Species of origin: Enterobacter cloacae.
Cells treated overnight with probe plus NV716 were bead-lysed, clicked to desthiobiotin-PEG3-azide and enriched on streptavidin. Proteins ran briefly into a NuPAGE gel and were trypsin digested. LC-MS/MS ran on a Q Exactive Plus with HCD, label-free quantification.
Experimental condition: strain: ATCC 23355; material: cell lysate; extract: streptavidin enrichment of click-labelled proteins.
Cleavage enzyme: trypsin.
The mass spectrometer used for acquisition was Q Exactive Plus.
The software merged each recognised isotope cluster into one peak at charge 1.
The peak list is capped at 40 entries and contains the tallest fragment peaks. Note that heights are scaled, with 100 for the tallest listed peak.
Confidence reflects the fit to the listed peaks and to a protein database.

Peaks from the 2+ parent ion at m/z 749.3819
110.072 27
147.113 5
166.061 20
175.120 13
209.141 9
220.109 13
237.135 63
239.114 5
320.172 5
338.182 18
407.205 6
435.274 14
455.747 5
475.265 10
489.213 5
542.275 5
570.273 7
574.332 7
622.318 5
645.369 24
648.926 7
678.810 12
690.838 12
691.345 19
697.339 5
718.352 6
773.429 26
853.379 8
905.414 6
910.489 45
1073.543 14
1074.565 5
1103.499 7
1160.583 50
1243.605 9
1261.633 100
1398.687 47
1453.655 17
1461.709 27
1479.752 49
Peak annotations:
175.120 → y1
475.265 → y5
574.332 → y6
645.369 → y7
773.429 → y8
910.489 → y9
455.747 → y9(2+)
1073.543 → y10
1160.583 → y11
1261.633 → y12
1398.687 → y13
237.135 → b2
338.182 → b3
622.318 → y12-H2O(2+)
690.838 → y13-H2O(2+)
320.172 → b3-H2O
407.205 → b4-H2O
570.273 → b5-H2O
209.141 → a2
239.114 → HT internal
489.213 → HTSY internal
110.072 → Imm-H
691.345 → y13-H2O(2+) M+1
Call: VHTSYHQAVAATGR
Posterior probability: 0.99
PTMs: none | Chemical formula: C64H100N22O20 | Theoretical neutral mass: 1496.7484 Da | Mass error: +0.5 ppm | Matched intensity: 71% | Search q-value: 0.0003 | Neutral mass: 1496.749 Da